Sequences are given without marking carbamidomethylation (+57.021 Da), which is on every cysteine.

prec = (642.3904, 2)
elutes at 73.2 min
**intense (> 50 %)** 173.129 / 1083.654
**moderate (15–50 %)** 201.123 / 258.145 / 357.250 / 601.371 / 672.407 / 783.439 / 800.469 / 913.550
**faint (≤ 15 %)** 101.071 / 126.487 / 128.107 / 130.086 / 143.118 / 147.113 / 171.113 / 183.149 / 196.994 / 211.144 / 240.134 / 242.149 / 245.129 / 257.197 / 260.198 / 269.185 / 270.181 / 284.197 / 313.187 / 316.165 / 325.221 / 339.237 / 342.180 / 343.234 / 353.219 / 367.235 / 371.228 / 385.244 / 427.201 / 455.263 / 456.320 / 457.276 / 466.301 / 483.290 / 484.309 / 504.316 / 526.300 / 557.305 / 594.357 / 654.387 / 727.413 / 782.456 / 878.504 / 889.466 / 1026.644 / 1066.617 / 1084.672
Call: TVGLLQAPFPIK
Confidence in the match: secure
Modifications: none
Precursor error: +1.0 ppm
Organism: Sordaria macrospora
Observed mass: 1282.766 Da
Peak labels: 101.071 is imm. Q | 130.086 is y1-NH3 | 143.118 is GL-CO internal | 147.113 is y1 | 171.113 is GL internal | 173.129 is a2 | 183.149 is PI-CO internal | 201.123 is b2 | 211.144 is PI internal | 240.134 is b3-H2O | 242.149 is LQ internal | 245.129 is PF internal | 258.145 is b3 | 260.198 is y2 | 270.181 is VGL internal | 284.197 is GLL internal | 313.187 is LQA internal | 316.165 is APF internal | 339.237 is y3-H2O | 342.180 is PFP internal | 343.234 is a4 | 353.219 is b4-H2O | 357.250 is y3 | 371.228 is b4 | 455.263 is PFPI internal | 456.320 is a5 | 457.276 is y8 2+ | 466.301 is b5-H2O | 484.309 is b5 | 504.316 is y4 | 594.357 is b6-H2O | 601.371 is y5 | 672.407 is y6 | 783.439 is y7-NH3 | 800.469 is y7 | 913.550 is y8 | 1026.644 is y9 | 1066.617 is y10-NH3 | 1083.654 is y10

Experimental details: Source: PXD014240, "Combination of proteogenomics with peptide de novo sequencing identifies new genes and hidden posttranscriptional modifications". The biological source of the sample is Sordaria macrospora. Sample details: strain: R19027 (wild type); genotype: wild type; genome: PRJNA391581; material: mycelium; time: 7 days; medium: BMM liquid medium; method: trypsin digestion, pH 8. For digestion, trypsin was used.